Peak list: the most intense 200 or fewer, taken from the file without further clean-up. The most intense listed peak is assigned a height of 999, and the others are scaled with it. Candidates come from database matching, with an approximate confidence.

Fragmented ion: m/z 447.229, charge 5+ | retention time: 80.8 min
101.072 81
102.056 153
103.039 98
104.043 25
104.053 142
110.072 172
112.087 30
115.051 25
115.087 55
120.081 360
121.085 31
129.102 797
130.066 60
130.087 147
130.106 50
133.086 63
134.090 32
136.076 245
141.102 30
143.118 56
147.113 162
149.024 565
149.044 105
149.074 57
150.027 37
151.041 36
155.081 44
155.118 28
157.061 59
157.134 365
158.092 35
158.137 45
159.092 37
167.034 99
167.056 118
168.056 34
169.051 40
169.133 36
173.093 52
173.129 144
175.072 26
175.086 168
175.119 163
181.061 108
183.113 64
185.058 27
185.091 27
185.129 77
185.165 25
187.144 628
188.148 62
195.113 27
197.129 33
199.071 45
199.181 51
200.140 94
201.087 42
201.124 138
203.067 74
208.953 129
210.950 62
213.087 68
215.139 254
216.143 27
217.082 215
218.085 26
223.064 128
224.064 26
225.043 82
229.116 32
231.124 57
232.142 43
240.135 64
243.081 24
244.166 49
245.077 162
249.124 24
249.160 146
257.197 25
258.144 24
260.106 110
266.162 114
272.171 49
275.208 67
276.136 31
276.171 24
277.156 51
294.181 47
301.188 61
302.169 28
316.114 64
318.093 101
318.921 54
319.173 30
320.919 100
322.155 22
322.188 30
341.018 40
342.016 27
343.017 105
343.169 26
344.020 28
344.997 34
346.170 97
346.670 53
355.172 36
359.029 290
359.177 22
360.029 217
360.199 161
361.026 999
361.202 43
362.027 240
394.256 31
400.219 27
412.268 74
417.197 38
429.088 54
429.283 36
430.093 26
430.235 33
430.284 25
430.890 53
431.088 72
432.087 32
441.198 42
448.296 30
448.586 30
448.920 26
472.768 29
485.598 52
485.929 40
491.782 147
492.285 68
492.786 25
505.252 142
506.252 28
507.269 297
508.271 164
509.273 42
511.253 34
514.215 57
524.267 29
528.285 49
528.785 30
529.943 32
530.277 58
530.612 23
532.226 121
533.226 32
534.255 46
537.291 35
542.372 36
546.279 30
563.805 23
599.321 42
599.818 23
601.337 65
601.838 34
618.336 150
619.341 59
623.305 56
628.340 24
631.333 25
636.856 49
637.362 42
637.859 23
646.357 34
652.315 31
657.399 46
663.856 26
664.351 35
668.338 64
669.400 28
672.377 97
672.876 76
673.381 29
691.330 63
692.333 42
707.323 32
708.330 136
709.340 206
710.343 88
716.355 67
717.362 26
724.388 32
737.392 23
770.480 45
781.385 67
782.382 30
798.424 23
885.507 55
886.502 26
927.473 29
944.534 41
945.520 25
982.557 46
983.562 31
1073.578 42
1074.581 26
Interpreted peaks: 147.113 is y1, 275.208 is y2, 412.268 is y3, 669.400 is y5, 944.534 is y7, 472.768 is y7++, 1073.578 is y8, 537.291 is y8++, 601.337 is y9++, 636.856 is y10++, 672.377 is y11++, 529.943 is y13+++, 215.139 is b2, 302.169 is b3, 417.197 is b4, 532.226 is b5, 129.102 is y1-H2O, 130.087 is y1-NH3, 257.197 is y2-H2O, 394.256 is y3-H2O, 528.285 is y8-H2O++, 628.340 is y10-NH3++, 663.856 is y11-NH3++, 197.129 is b2-H2O, 514.215 is b5-H2O, 187.144 is a2, 316.114 is int(DEA), 318.093 is int(SDD), 400.219 is int(EAAK), 101.072 is Q immonium, 102.056 is E immonium, 110.072 is H immonium, 120.081 is F immonium, 121.085 is F immonium 13C, 130.106 is y1-H2O 13C, 188.148 is a2 13C, 216.143 is b2 13C, 528.785 is y8-H2O++ 13C, 530.277 is y13+++ 13C, 530.612 is y13+++ 13C2, 533.226 is b5 13C, 601.838 is y9++ 13C, 637.362 is y10++ 13C, 637.859 is y10++ 13C2, 672.876 is y11++ 13C, 673.381 is y11++ 13C2, 1074.581 is y8 13C
Likeliest peptide: TLSDDLDEAAKEFQEKHKK
Posterior probability: 99%
Modifications: none
Monoisotopic mass: 2231.1070 Da
Cleavages seen: 14 of 18
Source protein: RNA cytidine acetyltransferase (NAT10, Q9H0A0)
Position in protein: 932-950
Protein's organism: Homo sapiens

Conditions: The sample under study is from Homo sapiens. Conditions of this sample: material: peripheral blood mononuclear cells; treatment: inflammatory stimulation; extract: nuclear proteins; method: Q Exactive LC-MS/MS. Protease: trypsin. Ion dissociation was performed by HCD.